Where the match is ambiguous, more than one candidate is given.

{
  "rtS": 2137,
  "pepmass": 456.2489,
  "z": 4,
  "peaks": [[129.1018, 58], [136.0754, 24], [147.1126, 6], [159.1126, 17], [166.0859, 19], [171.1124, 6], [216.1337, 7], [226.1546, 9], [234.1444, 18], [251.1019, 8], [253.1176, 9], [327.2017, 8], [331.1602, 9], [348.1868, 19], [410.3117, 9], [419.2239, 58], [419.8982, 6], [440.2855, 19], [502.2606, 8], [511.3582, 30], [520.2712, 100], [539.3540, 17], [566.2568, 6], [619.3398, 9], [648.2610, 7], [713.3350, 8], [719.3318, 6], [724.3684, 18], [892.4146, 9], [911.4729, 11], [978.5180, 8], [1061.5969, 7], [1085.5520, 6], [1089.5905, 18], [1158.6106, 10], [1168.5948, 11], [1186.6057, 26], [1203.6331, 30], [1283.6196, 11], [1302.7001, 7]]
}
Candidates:
1. TPKIVSGKDYNVTANSK - very high
Modifications: none | Molecular formula: C79H132N22O27 | Share of listed intensity explained: 78% | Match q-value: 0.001 | Protein: L-lactate dehydrogenase A chain (LDHA, P00338) | Location: 74-90 | Order not fixed by the main ion series: T1-K3, S6-Y10
Annotated peaks: 129.1018 [y1-H2O]; 136.0754 [imm Y]; 147.1126 [y1]; 166.0859 [y3-NH3(2+)]; 171.1124 [a2]; 216.1337 [y2-H2O]; 226.1546 [int PK]; 234.1444 [y2]; 327.2017 [b3]; 331.1602 [y3-NH3]; 348.1868 [y3]; 419.2239 [y4]; 440.2855 [b4]; 502.2606 [y5-H2O]; 511.3582 [a5]; 520.2712 [y5]; 539.3540 [b5]; 619.3398 [y6]; 1061.5969 [a10]; 1089.5905 [b10]; 1186.6057 [b11-NH3]; 1203.6331 [b11]; 1283.6196 [y12]; 1302.7001 [b12]

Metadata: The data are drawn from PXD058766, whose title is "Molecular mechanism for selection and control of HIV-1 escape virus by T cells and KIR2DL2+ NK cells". Species listed for the study: Homo sapiens and Human immunodeficiency virus 1. Note that the peptides were measured with no protease digestion. These spectra were measured on Q Exactive HF.